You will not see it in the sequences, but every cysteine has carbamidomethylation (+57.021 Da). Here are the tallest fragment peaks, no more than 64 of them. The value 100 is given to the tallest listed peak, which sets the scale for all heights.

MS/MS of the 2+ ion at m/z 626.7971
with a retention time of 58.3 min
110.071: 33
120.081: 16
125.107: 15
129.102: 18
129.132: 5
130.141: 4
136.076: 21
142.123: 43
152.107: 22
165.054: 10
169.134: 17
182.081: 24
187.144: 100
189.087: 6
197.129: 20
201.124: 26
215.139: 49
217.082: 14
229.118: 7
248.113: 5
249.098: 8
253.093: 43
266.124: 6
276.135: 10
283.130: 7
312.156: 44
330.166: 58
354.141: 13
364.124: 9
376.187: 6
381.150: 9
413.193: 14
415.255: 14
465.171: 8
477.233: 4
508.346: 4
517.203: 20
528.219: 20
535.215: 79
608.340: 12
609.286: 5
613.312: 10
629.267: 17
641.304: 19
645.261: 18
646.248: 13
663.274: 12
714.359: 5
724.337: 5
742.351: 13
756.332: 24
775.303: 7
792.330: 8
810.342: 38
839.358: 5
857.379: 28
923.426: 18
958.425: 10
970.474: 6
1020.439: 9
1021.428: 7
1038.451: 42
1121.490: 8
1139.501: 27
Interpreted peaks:
y1 +Y 182.081
y2 +T 283.130
y4 +HD 535.215
y5 +Q 663.274
y6 +F 810.342
y7 +I 923.426
y8 +D 1038.451
y9 +T 1139.501
b2 +LT 215.139
b3 +D 330.166
y4-H2O 517.203
y5-H2O 645.261
y5-NH3 646.248
y6-H2O 792.330
y8-H2O 1020.439
y8-NH3 1021.428
y9-H2O 1121.490
b2-H2O 197.129
b3-H2O 312.156
a2 187.144
TD-CO internal 189.087
DI-CO internal 201.124
TD internal 217.082
DI internal 229.118
HD internal 253.093
QH internal 266.124
FQ internal 276.135
HDT internal 354.141
DIF internal 376.187
QHD internal 381.150
FQH internal 413.193
TDIF internal 477.233
FQHD internal 528.219
Imm-H 110.071
Imm-F 120.081
Imm-Y 136.076
Suggested sequence: LTDIFQHDTY (firm, 99%)
Modifications: none
Formula: C57H81N13O19
Error: +2.0 ppm
Bonds covered: 8 of 9
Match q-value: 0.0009
Source protein: Coiled-coil domain-containing protein 127 (CCDC127, Q96BQ5)
Species: Homo sapiens
Neutral mass: 1251.580 Da
Stretches of unproven order: H7-D8

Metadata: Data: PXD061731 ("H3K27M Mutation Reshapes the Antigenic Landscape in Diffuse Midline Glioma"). The sample derives from Homo sapiens. The study asks how the H3K27M histone mutation shapes HLA class I peptide presentation in paediatric diffuse midline glioma. Patient-derived H3K27M-mutant cell lines and isogenic lines with the mutant allele knocked out were profiled by immunopeptidomics, basal and after IFN-gamma stimulation. This subset holds the untreated BT245 parental and knockout samples, each as two acetonitrile fraction pools. Cell pellets lysed in CHAPS buffer; HLA-I complexes immunoprecipitated with W6/32 on magnetic protein A beads; acid elution, C18 cleanup, stepwise acetonitrile fractions pooled into three pools; nanoLC C18 90-min gradient, Orbitrap Exploris 480 DDA, HCD. Sample conditions: strain: BT245; material: cells; genotype: H3K27M mutant (parental); health: diffuse midline glioma, H3K27-altered; treatment: untreated; medium: tumour stem medium; extract: HLA class I immunoprecipitation (W6/32). Enzyme field: none; sample not digested. Note that the data were acquired on Orbitrap Exploris 480 with HCD fragmentation.